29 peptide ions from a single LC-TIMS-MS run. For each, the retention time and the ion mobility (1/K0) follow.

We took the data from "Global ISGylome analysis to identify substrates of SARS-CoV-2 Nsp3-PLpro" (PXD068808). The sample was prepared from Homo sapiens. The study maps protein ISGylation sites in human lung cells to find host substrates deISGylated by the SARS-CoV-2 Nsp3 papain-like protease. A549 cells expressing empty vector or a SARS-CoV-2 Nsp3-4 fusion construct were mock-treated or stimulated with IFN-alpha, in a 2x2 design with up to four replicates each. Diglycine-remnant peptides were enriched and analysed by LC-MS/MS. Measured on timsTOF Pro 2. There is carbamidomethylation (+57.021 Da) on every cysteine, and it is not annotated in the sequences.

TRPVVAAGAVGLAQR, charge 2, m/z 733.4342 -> 1/K0 0.964, RT 27.2 min
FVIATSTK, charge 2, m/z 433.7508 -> 1/K0 0.744, RT 26.3 min
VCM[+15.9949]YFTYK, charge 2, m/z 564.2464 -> 1/K0 0.837, RT 29.5 min
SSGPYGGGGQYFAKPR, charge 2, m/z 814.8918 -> 1/K0 1.109, RT 25.5 min
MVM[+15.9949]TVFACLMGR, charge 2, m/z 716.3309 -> 1/K0 0.937, RT 43.9 min
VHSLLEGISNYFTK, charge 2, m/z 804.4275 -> 1/K0 1.024, RT 43.9 min
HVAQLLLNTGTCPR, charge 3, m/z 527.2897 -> 1/K0 0.800, RT 30.1 min
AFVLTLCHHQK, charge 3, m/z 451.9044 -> 1/K0 0.708, RT 27.6 min
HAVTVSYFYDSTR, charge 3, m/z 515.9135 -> 1/K0 0.793, RT 31.3 min
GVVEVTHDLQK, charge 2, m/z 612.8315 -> 1/K0 0.884, RT 24.6 min
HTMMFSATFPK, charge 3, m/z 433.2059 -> 1/K0 0.733, RT 33.5 min
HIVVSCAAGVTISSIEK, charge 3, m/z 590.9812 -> 1/K0 0.865, RT 33.2 min
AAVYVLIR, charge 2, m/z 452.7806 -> 1/K0 0.776, RT 34.9 min
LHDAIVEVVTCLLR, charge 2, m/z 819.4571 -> 1/K0 1.024, RT 50.4 min
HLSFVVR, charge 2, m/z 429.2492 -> 1/K0 0.780, RT 27.3 min
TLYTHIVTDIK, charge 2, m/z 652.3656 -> 1/K0 0.945, RT 31.7 min
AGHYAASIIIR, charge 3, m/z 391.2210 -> 1/K0 0.727, RT 28.2 min
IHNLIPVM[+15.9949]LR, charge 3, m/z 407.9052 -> 1/K0 0.728, RT 34.4 min
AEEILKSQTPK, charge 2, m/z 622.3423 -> 1/K0 0.890, RT 26.4 min
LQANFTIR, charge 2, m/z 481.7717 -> 1/K0 0.784, RT 30.7 min
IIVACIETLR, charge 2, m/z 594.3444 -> 1/K0 0.862, RT 37.2 min
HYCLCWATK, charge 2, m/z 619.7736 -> 1/K0 0.861, RT 29.1 min
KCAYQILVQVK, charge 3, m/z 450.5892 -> 1/K0 0.737, RT 31.5 min
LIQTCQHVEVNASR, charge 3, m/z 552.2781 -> 1/K0 0.780, RT 22.7 min
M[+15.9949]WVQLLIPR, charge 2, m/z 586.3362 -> 1/K0 0.861, RT 44.1 min
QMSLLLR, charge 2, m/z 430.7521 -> 1/K0 0.764, RT 34.7 min
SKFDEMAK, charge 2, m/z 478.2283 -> 1/K0 0.760, RT 19.2 min
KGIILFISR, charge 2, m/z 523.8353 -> 1/K0 0.818, RT 36.5 min
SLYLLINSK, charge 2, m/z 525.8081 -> 1/K0 0.831, RT 38.3 min